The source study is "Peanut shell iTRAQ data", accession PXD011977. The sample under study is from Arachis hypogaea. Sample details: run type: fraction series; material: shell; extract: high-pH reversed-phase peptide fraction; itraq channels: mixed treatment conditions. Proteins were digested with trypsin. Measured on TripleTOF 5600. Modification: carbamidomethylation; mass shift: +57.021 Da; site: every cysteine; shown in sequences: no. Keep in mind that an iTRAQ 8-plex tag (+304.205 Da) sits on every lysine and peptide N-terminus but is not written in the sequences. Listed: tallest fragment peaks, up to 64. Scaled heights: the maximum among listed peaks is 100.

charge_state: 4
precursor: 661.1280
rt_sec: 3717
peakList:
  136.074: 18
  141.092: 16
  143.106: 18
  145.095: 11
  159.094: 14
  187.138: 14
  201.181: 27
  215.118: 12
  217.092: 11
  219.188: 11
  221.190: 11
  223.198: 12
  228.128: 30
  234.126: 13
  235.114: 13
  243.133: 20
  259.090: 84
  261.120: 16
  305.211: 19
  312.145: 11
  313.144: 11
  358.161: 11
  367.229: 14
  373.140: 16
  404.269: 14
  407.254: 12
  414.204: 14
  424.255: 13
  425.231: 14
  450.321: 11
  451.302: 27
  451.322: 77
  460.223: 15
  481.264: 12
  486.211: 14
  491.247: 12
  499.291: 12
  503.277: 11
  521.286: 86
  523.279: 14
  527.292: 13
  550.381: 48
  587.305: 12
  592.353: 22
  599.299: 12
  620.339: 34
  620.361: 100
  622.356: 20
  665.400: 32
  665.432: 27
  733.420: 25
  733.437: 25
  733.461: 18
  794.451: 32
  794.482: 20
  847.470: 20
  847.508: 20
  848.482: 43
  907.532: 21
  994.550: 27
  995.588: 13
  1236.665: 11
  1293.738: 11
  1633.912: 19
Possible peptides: {"TDVINFLEGLNLTLEDVK": "very high"}
Modifications: only the fixed ones
Elemental formula: C105[13C]14H197N27[15N]2O37
Calculated monoisotopic mass: 2640.4836 Da
Mass error: -0.3 ppm
Bonds covered: 11 of 17
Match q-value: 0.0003
Neutral mass: 2640.483 Da
Annotated peaks: 305.211 [whole tag]; 358.161 [int LED]; 451.322 [y1]; 503.277 [b2-H2O]; 521.286 [b2]; 550.381 [y2]; 592.353 [a3]; 620.361 [b3]; 733.437 [b4]; 794.451 [y4]; 847.470 [b5]; 907.532 [y5]; 994.550 [b6]; 1236.665 [b8]; 1633.912 [b12]